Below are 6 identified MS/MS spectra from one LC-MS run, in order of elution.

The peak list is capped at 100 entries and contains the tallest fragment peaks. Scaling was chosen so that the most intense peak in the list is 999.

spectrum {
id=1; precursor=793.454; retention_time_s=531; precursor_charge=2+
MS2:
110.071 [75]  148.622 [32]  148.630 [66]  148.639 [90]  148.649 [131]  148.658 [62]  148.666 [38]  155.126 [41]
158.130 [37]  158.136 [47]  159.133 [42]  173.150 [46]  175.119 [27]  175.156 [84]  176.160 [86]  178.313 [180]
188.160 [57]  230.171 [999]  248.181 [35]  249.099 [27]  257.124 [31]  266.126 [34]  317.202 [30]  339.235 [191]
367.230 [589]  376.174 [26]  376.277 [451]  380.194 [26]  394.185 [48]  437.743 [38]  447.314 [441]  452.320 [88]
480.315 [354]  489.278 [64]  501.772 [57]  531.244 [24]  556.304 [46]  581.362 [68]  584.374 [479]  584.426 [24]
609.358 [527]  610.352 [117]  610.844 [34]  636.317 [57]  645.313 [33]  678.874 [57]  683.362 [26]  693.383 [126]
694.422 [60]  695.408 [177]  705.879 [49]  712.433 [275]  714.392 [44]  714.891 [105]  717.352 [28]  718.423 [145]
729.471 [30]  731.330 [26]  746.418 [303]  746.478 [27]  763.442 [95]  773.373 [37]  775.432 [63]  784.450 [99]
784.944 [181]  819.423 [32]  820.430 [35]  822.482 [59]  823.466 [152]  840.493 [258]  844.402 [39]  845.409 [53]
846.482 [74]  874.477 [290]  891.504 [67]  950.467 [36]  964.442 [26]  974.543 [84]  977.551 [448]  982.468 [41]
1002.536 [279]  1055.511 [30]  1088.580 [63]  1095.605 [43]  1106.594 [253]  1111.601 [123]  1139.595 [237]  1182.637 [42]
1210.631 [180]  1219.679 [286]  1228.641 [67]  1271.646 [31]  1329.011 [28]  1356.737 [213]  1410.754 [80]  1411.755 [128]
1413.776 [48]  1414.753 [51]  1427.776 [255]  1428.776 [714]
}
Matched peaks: 376.277 is y1 +K[TMT6plex], 447.314 is y2 +A, 584.374 is y3 +H, 712.433 is y4 +Q, 840.493 is y5 +Q, 977.551 is y6 +H, 489.278 is y6++, 1106.594 is y7 +E, 1219.679 is y8 +L, 367.230 is b1 +[TMT6plex]-H, 480.315 is b2 +L, 609.358 is b3 +E, 746.418 is b4 +H, 874.477 is b5 +Q, 437.743 is b5++, 1002.536 is b6 +Q, 501.772 is b6++, 1139.595 is b7 +H, 1210.631 is b8 +A, 694.422 is y4-H2O, 695.408 is y4-NH3, 823.466 is y5-NH3, 1088.580 is y7-H2O, 339.235 is a1, 452.320 is a2, 581.362 is a3, 718.423 is a4, 846.482 is a5, 974.543 is a6, 1111.601 is a7, 1182.637 is a8, 784.450 is p-H2O++, 784.944 is p-NH3++, 257.124 is internal QQ, 266.126 is internal HQ, 380.194 is internal LEH, 394.185 is internal HQQ, 531.244 is internal HQQH, 110.071 is immonium H, 230.171 is whole tag
Candidate peptides:
  [TMT6plex]-HLEHQQHAK[TMT6plex], 0.99

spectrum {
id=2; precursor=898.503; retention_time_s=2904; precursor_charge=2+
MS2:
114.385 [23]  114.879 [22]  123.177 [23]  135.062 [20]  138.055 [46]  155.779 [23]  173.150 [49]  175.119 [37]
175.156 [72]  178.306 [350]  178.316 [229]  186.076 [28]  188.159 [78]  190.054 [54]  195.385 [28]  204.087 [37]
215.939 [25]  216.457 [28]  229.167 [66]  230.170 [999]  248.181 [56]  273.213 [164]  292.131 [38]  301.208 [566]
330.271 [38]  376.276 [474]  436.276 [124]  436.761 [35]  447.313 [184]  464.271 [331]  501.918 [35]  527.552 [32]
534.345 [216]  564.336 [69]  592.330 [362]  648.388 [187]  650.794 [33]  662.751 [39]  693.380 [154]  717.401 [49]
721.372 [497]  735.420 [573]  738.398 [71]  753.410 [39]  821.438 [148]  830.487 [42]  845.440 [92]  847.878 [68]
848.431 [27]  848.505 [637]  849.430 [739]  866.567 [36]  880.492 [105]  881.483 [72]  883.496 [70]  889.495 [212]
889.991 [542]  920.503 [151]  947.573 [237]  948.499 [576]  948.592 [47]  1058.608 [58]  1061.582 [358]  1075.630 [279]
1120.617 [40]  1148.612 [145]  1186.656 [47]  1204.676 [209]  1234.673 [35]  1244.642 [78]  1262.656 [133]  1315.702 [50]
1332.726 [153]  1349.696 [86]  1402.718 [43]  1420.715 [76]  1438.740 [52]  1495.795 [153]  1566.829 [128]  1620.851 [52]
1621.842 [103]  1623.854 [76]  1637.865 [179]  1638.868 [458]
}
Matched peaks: 376.276 is y1 +K[TMT6plex], 447.313 is y2 +A, 534.345 is y3 +S, 648.388 is y4 +N, 735.420 is y5 +S, 848.505 is y6 +L, 947.573 is y7 +V, 1075.630 is y8 +Q, 1204.676 is y9 +E, 1332.726 is y10 +Q, 1495.795 is y11 +Y, 301.208 is b1 +[TMT6plex]-A, 464.271 is b2 +Y, 592.330 is b3 +Q, 721.372 is b4 +E, 849.430 is b5 +Q, 948.499 is b6 +V, 1061.582 is b7 +L, 1148.612 is b8 +S, 1262.656 is b9 +N, 1349.696 is b10 +S, 1420.715 is b11 +A, 830.487 is y6-H2O, 1058.608 is y8-NH3, 1186.656 is y9-H2O, 1315.702 is y10-NH3, 1244.642 is b9-H2O, 1402.718 is b11-H2O, 273.213 is a1, 436.276 is a2, 564.336 is a3, 693.380 is a4, 821.438 is a5, 920.503 is a6, 1120.617 is a8, 889.495 is p-H2O++, 889.991 is p-NH3++, 292.131 is internal YQ, 230.170 is whole tag
Candidate peptides:
  [TMT6plex]-AYQEQVLSNSAK[TMT6plex], 0.99

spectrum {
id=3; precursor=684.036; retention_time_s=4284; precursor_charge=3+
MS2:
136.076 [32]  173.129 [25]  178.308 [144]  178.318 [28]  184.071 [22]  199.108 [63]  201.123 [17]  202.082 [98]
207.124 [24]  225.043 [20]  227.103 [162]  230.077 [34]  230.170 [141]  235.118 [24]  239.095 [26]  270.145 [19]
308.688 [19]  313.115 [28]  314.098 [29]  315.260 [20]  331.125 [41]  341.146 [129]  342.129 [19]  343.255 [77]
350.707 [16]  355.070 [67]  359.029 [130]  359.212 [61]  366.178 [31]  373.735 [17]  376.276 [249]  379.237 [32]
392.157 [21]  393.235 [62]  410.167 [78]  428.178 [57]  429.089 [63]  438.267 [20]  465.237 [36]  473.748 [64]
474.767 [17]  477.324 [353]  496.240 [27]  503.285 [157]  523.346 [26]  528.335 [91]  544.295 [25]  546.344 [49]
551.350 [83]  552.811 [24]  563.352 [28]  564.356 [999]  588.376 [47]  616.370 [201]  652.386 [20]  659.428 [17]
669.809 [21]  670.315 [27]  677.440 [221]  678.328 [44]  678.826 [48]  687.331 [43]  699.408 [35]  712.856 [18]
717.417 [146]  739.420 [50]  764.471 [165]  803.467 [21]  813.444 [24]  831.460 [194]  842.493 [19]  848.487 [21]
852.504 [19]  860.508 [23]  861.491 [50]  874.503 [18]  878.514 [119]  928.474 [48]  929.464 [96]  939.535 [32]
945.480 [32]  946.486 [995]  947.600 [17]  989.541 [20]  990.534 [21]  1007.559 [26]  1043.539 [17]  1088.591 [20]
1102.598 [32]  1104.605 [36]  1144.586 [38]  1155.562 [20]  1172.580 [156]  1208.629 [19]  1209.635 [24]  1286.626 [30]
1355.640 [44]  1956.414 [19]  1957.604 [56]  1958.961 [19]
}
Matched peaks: 376.276 is y1 +K[TMT6plex], 477.324 is y2 +T, 564.356 is y3 +S, 677.440 is y4 +L, 764.471 is y5 +S, 878.514 is y6 +N, 1007.559 is y7 +E, 1104.605 is y8 +P, 552.811 is y8++, 343.255 is b1 +[TMT6plex]-L, 503.285 is b2 +C[Carbamidomethyl], 616.370 is b3 +L, 717.417 is b4 +T, 831.460 is b5 +N, 946.486 is b6 +D, 1043.539 is b7 +P, 1172.580 is b8 +E, 1286.626 is b9 +N, 546.344 is y3-H2O, 659.428 is y4-H2O, 373.735 is y5-H2O++, 860.508 is y6-H2O, 861.491 is y6-NH3, 989.541 is y7-H2O, 990.534 is y7-NH3, 544.295 is y8-NH3++, 699.408 is b4-H2O, 813.444 is b5-H2O, 928.474 is b6-H2O, 929.464 is b6-NH3, 1155.562 is b8-NH3, 1355.640 is b10-H2O, 315.260 is a1, 588.376 is a3, 803.467 is a5, 1144.586 is a8, 173.129 is internal SL-CO, 184.071 is internal NS-H2O, 199.108 is internal PE-CO, 201.123 is internal SL, 202.082 is internal NS, 227.103 is internal PE, 230.077 is internal ND, 313.115 is internal TND-H2O, 331.125 is internal TND, 341.146 is internal PEN, 342.129 is internal DPE, 428.178 is internal TNDP, 230.170 is whole tag
Candidate peptides:
  [TMT6plex]-LC[Carbamidomethyl]LTNDPENSLSTK[TMT6plex], 0.99

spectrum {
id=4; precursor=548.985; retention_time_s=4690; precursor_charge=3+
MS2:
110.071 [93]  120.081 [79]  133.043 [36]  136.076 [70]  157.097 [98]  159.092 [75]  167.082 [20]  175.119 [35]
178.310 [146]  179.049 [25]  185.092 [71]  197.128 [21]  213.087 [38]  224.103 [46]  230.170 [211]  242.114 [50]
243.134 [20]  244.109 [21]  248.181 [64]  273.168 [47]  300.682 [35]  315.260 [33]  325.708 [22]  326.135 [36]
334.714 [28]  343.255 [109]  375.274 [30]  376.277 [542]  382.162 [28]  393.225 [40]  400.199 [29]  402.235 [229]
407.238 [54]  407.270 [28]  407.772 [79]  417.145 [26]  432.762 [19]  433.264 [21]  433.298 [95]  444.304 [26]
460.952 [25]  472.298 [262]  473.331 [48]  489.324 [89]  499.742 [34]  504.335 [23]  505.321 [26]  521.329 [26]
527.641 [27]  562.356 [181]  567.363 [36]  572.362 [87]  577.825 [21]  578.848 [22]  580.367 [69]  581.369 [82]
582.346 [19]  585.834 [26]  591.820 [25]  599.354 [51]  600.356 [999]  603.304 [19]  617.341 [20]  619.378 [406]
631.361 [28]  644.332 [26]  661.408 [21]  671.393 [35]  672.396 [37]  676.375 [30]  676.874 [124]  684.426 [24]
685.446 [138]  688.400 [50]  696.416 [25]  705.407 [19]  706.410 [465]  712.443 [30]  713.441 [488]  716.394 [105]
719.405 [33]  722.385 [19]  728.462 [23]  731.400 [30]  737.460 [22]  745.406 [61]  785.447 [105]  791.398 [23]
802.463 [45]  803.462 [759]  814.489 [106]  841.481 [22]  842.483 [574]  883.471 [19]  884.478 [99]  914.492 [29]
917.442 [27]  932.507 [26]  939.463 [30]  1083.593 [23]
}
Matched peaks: 376.277 is y1 +K[TMT6plex], 562.356 is y2 +W, 619.378 is y3 +G, 706.410 is y4 +S, 803.462 is y5 +P, 402.235 is y5++, 932.507 is y6 +E, 343.255 is b1 +[TMT6plex]-L, 472.298 is b2 +E, 600.356 is b3 +Q, 713.441 is b4 +I, 842.483 is b5 +E, 1083.593 is b8 +PSG, 273.168 is y2-NH3++, 688.400 is y4-H2O, 785.447 is y5-H2O, 393.225 is y5-H2O++, 914.492 is y6-H2O, 582.346 is b3-H2O, 696.416 is b4-NH3, 315.260 is a1, 444.304 is a2, 572.362 is a3, 685.446 is a4, 814.489 is a5, 157.097 is internal PS-CO, 167.082 is internal PS-H2O, 185.092 is internal PS, 224.103 is internal PSG-H2O, 242.114 is internal PSG, 243.134 is internal IE, 244.109 is internal GW, 159.092 is immonium W, 230.170 is whole tag
Candidate peptides:
  [TMT6plex]-LEQIEPSGWK[TMT6plex], 0.99

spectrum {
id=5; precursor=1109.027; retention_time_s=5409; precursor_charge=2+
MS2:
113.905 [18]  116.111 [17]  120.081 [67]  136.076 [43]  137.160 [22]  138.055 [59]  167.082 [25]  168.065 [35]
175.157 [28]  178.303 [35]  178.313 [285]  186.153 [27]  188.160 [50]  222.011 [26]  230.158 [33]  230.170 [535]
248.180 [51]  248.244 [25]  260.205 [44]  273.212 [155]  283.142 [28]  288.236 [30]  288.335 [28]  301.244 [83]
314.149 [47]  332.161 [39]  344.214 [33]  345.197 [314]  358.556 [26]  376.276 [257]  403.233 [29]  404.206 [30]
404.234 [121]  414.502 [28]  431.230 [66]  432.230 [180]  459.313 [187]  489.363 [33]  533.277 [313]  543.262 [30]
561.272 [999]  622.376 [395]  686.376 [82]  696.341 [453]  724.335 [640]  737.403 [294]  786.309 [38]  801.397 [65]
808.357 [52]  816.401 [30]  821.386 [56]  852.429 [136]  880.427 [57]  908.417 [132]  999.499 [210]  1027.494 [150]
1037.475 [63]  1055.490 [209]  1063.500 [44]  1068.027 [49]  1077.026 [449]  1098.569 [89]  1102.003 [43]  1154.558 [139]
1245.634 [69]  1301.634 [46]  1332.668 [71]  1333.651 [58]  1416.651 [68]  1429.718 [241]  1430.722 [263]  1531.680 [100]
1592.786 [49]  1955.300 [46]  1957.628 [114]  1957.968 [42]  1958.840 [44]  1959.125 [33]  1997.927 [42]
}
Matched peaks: 376.276 is y1 +K[TMT6plex], 686.376 is y3 +YM[Oxidation], 801.397 is y4 +D, 1063.500 is y6 +FD, 345.197 is b1 +[TMT6plex]-D, 432.230 is b2 +S, 561.272 is b3 +E, 724.335 is b4 +Y, 821.386 is b5 +P, 908.417 is b6 +S, 1055.490 is b7 +F, 1154.558 is b8 +V, 1301.634 is b9 +F, 1416.651 is b10 +D, 1531.680 is b11 +D, 459.313 is y2-CH4SO, 622.376 is y3-CH4SO, 737.403 is y4-CH4SO, 852.429 is y5-CH4SO, 999.499 is y6-CH4SO, 1098.569 is y7-CH4SO, 1245.634 is y8-CH4SO, 1332.668 is y9-CH4SO, 1429.718 is y10-CH4SO, 1592.786 is y11-CH4SO, 543.262 is b3-H2O, 1037.475 is b7-H2O, 404.234 is a2, 533.277 is a3, 696.341 is a4, 880.427 is a6, 1027.494 is a7, 1077.026 is p-CH4SO++, 314.149 is internal PSF-H2O, 332.161 is internal PSF, 431.230 is internal PSFV, 120.081 is immonium F, 136.076 is immonium Y, 230.170 is whole tag, 1430.722 is y10-CH4SO M+1
Candidate peptides:
  [TMT6plex]-DSEYPSFVFDDYM[Oxidation]K[TMT6plex], 0.99

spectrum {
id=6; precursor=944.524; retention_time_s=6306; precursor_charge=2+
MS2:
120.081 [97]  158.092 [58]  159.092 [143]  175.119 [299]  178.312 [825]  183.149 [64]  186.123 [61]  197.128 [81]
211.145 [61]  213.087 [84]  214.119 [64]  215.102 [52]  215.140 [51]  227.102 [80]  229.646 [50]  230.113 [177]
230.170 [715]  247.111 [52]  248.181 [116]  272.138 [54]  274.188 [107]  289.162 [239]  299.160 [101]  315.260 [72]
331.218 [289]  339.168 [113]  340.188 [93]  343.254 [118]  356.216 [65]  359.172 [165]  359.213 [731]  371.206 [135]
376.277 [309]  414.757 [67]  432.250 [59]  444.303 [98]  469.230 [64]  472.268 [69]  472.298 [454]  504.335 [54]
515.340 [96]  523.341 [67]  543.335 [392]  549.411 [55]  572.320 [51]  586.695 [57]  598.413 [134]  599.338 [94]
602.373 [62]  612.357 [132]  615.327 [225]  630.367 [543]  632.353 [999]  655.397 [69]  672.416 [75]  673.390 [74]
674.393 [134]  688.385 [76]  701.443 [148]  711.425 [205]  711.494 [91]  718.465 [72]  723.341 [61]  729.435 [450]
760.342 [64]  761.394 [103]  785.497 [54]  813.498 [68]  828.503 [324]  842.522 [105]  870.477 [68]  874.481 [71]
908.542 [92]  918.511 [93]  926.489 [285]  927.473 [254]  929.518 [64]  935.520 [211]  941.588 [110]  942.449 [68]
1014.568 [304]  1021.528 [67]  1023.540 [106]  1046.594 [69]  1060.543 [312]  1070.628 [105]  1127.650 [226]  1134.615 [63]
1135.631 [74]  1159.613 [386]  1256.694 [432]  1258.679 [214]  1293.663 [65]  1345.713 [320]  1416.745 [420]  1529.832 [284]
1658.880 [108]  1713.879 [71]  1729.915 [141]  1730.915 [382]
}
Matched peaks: 175.119 is y1 +R, 274.188 is y2 +V, 632.353 is y5 +PFN, 761.394 is y6 +E, 874.481 is y7 +L, 1060.543 is y9 +DA, 1159.613 is y10 +V, 1258.679 is y11 +V, 1345.713 is y12 +S, 1416.745 is y13 +A, 1529.832 is y14 +L, 359.213 is b1 +[TMT6plex]-E, 472.298 is b2 +L, 543.335 is b3 +A, 630.367 is b4 +S, 729.435 is b5 +V, 828.503 is b6 +V, 1014.568 is b8 +DA, 1127.650 is b9 +L, 1256.694 is b10 +E, 158.092 is y1-NH3, 371.206 is y3-NH3, 615.327 is y5-NH3, 612.357 is b4-H2O, 711.425 is b5-H2O, 331.218 is a1, 444.303 is a2, 515.340 is a3, 602.373 is a4, 701.443 is a5, 935.520 is p-H2O++, 186.123 is internal NV-CO, 214.119 is internal NV, 215.102 is internal VD, 227.102 is internal EP, 340.188 is internal LEP, 359.172 is internal PFN, 120.081 is immonium F, 230.170 is whole tag
Candidate peptides:
  [TMT6plex]-ELASVVDALEPFNVR, 0.99

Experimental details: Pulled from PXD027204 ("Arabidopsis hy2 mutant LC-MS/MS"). In terms of species, the sample is from Arabidopsis thaliana. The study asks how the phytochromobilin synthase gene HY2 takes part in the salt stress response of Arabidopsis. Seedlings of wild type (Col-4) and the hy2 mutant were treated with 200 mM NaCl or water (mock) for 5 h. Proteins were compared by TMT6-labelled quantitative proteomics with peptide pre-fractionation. Sample details: strain: Col-4; material: seedlings; genotype: wild type; medium: half-strength Murashige and Skoog, 1% sucrose, agar; fraction: 5. The proteins were cleaved with trypsin. MS/MS on Orbitrap Fusion Lumos, fragmentation by HCD.